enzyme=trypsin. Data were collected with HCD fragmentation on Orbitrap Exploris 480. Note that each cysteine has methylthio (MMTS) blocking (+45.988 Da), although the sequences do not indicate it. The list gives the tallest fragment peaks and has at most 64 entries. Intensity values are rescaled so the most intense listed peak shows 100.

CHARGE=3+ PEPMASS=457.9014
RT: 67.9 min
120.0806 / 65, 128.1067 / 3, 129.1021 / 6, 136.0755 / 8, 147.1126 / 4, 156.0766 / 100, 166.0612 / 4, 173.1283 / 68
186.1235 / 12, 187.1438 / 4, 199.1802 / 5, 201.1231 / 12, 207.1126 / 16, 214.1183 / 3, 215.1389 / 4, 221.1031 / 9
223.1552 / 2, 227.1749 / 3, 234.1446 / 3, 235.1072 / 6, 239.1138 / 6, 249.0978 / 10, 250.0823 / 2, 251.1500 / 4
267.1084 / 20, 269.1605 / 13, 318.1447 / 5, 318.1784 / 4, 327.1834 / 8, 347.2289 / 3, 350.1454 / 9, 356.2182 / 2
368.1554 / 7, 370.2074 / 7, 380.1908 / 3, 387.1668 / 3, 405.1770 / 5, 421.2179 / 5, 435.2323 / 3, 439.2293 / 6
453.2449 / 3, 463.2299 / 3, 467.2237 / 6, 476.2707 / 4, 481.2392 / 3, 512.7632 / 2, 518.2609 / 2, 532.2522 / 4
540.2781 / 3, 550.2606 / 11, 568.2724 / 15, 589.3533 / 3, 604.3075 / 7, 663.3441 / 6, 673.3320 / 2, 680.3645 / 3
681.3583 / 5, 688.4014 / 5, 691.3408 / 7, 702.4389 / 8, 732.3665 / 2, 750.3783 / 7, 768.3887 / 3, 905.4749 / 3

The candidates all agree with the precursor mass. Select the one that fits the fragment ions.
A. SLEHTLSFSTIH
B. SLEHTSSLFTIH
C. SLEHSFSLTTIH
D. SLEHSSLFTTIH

Option A.

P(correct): 99%
What each peak is: 156.08 is y1, 269.16 is y2, 370.21 is y3, 604.31 is y5, 691.34 is y6, 905.47 is y8, 201.12 is b2, 467.22 is b4, 568.27 is b5, 681.36 is b6, 768.39 is b7, 251.15 is y2-H2O, 439.23 is y4-H2O, 673.33 is y6-H2O, 512.76 is y9-H2O^2, 550.26 is b5-H2O, 663.34 is b6-H2O, 750.38 is b7-H2O, 173.13 is a2, 540.28 is a5, 187.14 is int(TL-CO), 207.11 is int(SF-CO), 215.14 is int(TL), 221.10 is int(HT-H2O), 235.11 is int(SF), 239.11 is int(HT), 249.10 is int(EH-H2O), 267.11 is int(EH), 350.15 is int(EHT-H2O), 368.16 is int(EHT), 380.19 is int(LEH), 481.24 is int(LEHT), 120.08 is immonium F